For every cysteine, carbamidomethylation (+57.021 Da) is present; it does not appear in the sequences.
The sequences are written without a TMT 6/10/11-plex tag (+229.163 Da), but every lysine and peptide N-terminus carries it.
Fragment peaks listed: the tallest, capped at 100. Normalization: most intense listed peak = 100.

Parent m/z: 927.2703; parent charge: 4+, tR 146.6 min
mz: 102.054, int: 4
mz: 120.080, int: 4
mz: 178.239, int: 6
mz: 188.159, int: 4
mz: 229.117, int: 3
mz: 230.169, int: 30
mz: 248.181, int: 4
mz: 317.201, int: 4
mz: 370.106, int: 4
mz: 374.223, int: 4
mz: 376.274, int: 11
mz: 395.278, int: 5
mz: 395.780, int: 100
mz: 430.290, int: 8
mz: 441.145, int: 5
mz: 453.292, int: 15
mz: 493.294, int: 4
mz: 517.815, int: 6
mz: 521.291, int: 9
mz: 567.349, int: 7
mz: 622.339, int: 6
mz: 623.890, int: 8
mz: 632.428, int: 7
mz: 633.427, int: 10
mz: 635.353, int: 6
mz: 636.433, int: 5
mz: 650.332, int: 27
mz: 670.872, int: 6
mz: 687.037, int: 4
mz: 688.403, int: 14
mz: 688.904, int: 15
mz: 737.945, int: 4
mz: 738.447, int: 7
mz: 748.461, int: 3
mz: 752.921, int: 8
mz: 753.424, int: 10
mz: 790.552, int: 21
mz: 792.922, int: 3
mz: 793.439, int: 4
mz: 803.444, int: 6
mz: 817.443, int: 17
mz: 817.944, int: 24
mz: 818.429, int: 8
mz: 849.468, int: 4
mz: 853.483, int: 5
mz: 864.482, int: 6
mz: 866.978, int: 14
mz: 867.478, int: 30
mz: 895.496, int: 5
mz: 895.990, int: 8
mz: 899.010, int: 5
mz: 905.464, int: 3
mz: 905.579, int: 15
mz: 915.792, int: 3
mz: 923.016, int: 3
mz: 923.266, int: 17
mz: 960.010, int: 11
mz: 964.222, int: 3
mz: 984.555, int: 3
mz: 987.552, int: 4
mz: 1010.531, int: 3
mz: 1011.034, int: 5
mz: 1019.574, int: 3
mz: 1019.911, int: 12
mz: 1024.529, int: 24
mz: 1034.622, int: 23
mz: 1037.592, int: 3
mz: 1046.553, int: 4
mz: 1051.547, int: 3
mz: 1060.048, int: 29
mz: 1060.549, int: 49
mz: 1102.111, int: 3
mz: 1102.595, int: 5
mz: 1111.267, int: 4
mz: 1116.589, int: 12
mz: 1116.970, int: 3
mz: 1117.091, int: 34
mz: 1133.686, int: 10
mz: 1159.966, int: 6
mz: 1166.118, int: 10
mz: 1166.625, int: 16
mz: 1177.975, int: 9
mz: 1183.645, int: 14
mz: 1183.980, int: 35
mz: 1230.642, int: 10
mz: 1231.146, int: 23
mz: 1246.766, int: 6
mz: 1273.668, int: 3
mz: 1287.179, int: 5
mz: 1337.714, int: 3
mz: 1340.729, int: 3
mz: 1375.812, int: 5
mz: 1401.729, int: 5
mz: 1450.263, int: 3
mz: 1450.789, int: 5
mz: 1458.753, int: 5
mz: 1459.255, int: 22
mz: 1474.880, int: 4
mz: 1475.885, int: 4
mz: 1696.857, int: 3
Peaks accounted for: y1 +K 376.274; y3 +GK 790.552; y3(2+) 395.780; y4 +N[+0.9840] 905.579; y4(2+) 453.292; y5 +E 1034.622; y5(2+) 517.815; y6 +V 1133.686; y6(2+) 567.349; y7 +L 1246.766; y7(2+) 623.890; y9 +VE 1474.880; y9(2+) 737.945; y14(2+) 987.552; y22(3+) 1019.574; b1 +S 317.201; b2 +G 374.223; b3 +F 521.291; b4 +E 650.332; b6 +PA 818.429; b9(2+) +SLK 688.403; b10(2+) +E 752.921; b11(2+) +E 817.443; b12(2+) +V 866.978; b13(2+) +G 895.496; b14(2+) +E 960.010; b15(2+) +E 1024.529; b16(2+) +A 1060.048; b17(2+) +I 1116.589; b18(2+) +V 1166.118; b19(2+) +E 1230.642; b20(2+) +L 1287.179; b23(2+) +VEN[+0.9840] 1458.753; a3 493.294; a4 622.339; p-17(4+) 923.016; internal EV 229.117; E immonium 102.054; F immonium 120.080; whole tag 230.169; b9(2+) 13C 688.904; y9(2+) 13C 738.447; b10(2+) 13C 753.424; b11(2+) 13C 817.944; b13(2+) 13C 895.990; b16(2+) 13C 1060.549; b18(2+) 13C 1166.625; b19(2+) 13C 1231.146; y9 13C 1475.885
Peptide matches:
1. SGFEPASLKEEVGEEAIVELVEN[+0.9840]GKK (confidence 99%)
Modified residues: deamidation on N23
Calculated monoisotopic mass: 3705.0536 Da
Precursor mass error: -0.4 ppm
Matched intensity: 65%
Backbone bonds with an ion: 21 of 25
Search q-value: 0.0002
Stretches of unproven order: P5-A6, S7-K9, G24-K25

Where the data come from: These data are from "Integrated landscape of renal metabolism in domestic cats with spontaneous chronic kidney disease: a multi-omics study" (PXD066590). The sample under study is from Felis catus. Conditions of this sample: material: kidney cortex. The sample was digested using trypsin. Measured on Orbitrap Fusion Lumos.